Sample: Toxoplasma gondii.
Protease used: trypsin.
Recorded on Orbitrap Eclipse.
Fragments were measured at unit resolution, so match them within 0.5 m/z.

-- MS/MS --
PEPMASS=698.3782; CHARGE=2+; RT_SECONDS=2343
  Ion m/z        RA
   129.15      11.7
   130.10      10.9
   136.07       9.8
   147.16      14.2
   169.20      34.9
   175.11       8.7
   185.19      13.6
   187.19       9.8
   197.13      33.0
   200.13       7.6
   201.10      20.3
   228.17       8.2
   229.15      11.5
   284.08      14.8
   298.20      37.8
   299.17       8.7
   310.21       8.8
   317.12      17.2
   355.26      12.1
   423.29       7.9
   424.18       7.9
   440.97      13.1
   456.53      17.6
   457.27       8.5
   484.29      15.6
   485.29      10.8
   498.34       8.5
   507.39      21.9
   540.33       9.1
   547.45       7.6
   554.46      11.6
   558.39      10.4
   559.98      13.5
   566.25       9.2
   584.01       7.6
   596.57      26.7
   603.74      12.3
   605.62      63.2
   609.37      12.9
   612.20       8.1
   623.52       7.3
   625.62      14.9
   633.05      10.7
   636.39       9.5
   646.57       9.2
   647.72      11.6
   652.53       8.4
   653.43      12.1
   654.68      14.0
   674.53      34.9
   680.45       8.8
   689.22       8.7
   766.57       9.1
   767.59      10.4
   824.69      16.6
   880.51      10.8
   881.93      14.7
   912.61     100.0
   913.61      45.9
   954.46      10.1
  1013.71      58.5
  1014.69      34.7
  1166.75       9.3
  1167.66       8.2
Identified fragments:
| m/z | ion |
|---|---|
| 129.15 | y1-H2O |
| 147.16 | y1 |
| 169.20 | b2-H2O |
| 187.19 | b2 |
| 284.08 | b3 |
| 355.26 | a4 |
| 484.29 | b5 |
| 507.39 | y9++ |
| 540.33 | y5-H2O |
| 558.39 | y5 |
| 605.62 | y11++ |
| 689.22 | parent-H2O++ |
| 912.61 | y8 |
| 913.61 | y8 iso1 |
| 1013.71 | y9 |
| 1014.69 | y9 iso1 |
Proposed peptides:
  GEPVTPEQAQVLK | confident, 99%
Elemental formula: C61H102N16O21
Mass error: +0.9 ppm
Explained intensity: 43%
Cleavages seen: 6 of 12